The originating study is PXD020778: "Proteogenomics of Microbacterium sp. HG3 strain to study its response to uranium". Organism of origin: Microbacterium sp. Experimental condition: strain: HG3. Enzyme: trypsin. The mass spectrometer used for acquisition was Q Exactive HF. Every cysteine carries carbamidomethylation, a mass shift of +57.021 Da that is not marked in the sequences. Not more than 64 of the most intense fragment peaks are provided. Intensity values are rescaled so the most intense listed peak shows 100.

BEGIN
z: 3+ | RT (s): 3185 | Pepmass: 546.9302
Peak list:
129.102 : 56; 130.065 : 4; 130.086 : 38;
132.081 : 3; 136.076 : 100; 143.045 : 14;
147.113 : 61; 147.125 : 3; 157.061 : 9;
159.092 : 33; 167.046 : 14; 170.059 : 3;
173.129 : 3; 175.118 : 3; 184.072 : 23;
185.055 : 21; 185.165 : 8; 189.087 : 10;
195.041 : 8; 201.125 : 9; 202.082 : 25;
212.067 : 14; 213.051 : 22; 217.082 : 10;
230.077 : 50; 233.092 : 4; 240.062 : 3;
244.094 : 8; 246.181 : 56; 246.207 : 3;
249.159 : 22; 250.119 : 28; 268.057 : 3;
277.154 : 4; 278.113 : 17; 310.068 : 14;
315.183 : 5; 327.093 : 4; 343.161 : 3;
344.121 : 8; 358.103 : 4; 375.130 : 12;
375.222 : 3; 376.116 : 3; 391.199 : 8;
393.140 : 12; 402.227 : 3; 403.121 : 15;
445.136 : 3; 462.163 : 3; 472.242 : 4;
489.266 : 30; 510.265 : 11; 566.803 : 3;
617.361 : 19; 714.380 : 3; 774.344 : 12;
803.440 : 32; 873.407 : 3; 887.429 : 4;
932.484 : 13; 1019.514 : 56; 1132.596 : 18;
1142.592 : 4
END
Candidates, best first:
- NDNYLSEWKNEVK [0.99]
Formula: C72H107N19O25
Theoretical neutral mass: 1637.7686 Da
Matched intensity: 79%
Cleavages seen: 11 of 12
Observed mass: 1637.769 Da
Order not fixed by the main ion series: N1-D2
Peak annotations: y_1-H2O at 129.102; y_1-NH3 at 130.086; Y immonium at 136.076; y_1 at 147.113; W immonium at 159.092; internal LS-CO at 173.129; internal SE-CO at 189.087; internal LS at 201.125; a_2 at 202.082; b_2-H2O at 212.067; b_2-NH3 at 213.051; internal SE at 217.082; b_2 at 230.077; internal NE at 244.094; y_2 at 246.181; internal YL-CO at 249.159; internal NY-CO at 250.119; internal YL at 277.154; internal NY at 278.113; internal WK at 315.183; b_3-NH3 at 327.093; internal NEV at 343.161; b_3 at 344.121; y_3 at 375.222; internal NYL at 391.199; internal DNY at 393.140; y_6++ at 402.227; y_4-NH3 at 472.242; y_4 at 489.266; y_8++ at 510.265; y_9++ at 566.803; y_5 at 617.361; y_6 at 803.440; y_7 at 932.484; y_8 at 1019.514; y_9 at 1132.596